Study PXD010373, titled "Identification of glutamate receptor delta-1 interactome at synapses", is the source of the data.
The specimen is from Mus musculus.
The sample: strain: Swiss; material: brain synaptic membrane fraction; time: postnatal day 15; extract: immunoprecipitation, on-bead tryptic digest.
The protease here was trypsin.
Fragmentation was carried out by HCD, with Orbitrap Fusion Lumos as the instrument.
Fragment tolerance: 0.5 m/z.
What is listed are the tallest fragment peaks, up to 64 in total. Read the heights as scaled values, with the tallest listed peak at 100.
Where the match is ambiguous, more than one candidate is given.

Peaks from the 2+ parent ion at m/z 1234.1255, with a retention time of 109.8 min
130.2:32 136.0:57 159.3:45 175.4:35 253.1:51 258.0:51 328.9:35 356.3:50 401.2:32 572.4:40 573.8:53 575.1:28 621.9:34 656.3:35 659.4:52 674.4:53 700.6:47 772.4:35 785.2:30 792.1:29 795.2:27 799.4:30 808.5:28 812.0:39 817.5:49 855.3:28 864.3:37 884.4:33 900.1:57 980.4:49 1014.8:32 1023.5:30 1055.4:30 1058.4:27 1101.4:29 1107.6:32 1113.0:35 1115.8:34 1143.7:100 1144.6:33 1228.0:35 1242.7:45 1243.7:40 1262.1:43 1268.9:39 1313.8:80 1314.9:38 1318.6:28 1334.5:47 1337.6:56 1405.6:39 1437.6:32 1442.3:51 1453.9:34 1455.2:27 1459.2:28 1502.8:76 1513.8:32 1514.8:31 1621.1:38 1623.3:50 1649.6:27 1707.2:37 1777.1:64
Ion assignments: {"y1 +R": 175.4, "y3 +LL": 401.2, "y5 +GN": 572.4, "y6 +S": 659.4, "y7 +L": 772.4, "y9 +NQ": 1014.8, "y10 +E": 1143.7, "y11 +V": 1242.7, "y11++": 621.9, "y12 +A": 1313.8, "y14 +SI": 1513.8, "b14": 1453.9, "b6-H2O": 575.1, "b7-H2O": 674.4, "b10-H2O": 1023.5, "y10 iso1": 1144.6, "y11 iso1": 1243.7, "y12 iso1": 1314.9, "y14 iso1": 1514.8}
Sequences that fit:
1) STSVSMVDFSIAVENQLSGNLLR (99%)
Molecular formula: C105H175N29O37S; Theoretical neutral mass: 2466.2424 Da; Intensity explained: 31%; Backbone bonds with an ion: 10 of 22; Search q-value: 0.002; Protein: FERM, ARHGEF and pleckstrin domain-containing protein 1 (Farp1, F8VPU2); Location: 922-944; Neutral mass: 2466.236 Da; Order taken from the database: S1-F9, S10-I11, N15-Q16, G19-N20